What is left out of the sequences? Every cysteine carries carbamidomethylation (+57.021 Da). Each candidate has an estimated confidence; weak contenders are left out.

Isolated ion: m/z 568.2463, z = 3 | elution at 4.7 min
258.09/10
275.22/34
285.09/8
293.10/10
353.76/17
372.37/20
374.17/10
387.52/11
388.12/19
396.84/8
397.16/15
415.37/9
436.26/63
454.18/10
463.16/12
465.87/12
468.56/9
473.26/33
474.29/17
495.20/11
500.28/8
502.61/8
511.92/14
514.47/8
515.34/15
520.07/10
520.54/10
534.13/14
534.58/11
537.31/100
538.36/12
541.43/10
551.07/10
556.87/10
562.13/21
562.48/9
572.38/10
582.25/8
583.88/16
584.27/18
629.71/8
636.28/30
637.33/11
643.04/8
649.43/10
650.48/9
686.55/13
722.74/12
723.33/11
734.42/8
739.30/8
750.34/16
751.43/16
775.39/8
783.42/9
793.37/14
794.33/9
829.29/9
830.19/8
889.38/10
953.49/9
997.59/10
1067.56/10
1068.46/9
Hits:
- HHVM[Oxidation]QGSCNVTGM[Oxidation]GR	0.99
PTMs: oxidation on M4 and oxidation on M13 | Elemental formula: C65H107N25O23S3 | Calculated monoisotopic mass: 1701.7134 Da | Error: +2.2 ppm | Share of listed intensity explained: 42% | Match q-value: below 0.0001 | From protein: Glyceraldehyde-3-phosphate dehydrogenase (NAD(P)(+)) (Phosphorylating) (Nmar_0831, A9A5L6) | Protein positions: 135-149 | Precursor neutral mass: 1701.717 Da
Explained peaks:
258.09/10 = ?
275.22/34 = b2
285.09/8 = ?
293.10/10 = ?
353.76/17 = b6 2+
372.37/20 = ?
374.17/10 = b3
387.52/11 = ?
388.12/19 = ?
396.84/8 = ?
397.16/15 = b7 2+
415.37/9 = ?
436.26/63 = y4
454.18/10 = ?
463.16/12 = ?
465.87/12 = ?
468.56/9 = ?
473.26/33 = ?
474.29/17 = ?
495.20/11 = ?
500.28/8 = ?
502.61/8 = ?
511.92/14 = ?
514.47/8 = ?
515.34/15 = ?
520.07/10 = ?
520.54/10 = ?
534.13/14 = ?
534.58/11 = ?
537.31/100 = y5
538.36/12 = y5 isotope
541.43/10 = ?
551.07/10 = ?
556.87/10 = ?
562.13/21 = ?
562.48/9 = prec-H2O 3+
572.38/10 = ?
582.25/8 = ?
583.88/16 = b10 2+
584.27/18 = ?
629.71/8 = ?
636.28/30 = y6
637.33/11 = y6 isotope
643.04/8 = ?
649.43/10 = ?
650.48/9 = ?
686.55/13 = ?
722.74/12 = ?
723.33/11 = ?
734.42/8 = ?
739.30/8 = ?
750.34/16 = y7
751.43/16 = ?
775.39/8 = b7-H2O
783.42/9 = y14 2+
793.37/14 = b7
794.33/9 = b7 isotope
829.29/9 = ?
830.19/8 = ?
889.38/10 = ?
953.49/9 = b8
997.59/10 = y9
1067.56/10 = ?
1068.46/9 = ?

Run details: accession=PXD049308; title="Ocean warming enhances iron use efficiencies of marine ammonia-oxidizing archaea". The sample under study is from Nitrosopumilus maritimus SCM1. Conditions of this sample: strain: SCM1; material: whole cells; medium: trace metal clean medium with 1 mM ammonia. Enzymatic digestion was performed using trypsin. The spectra were recorded on Orbitrap Fusion. MS2 resolution: low (0.5 m/z tolerance).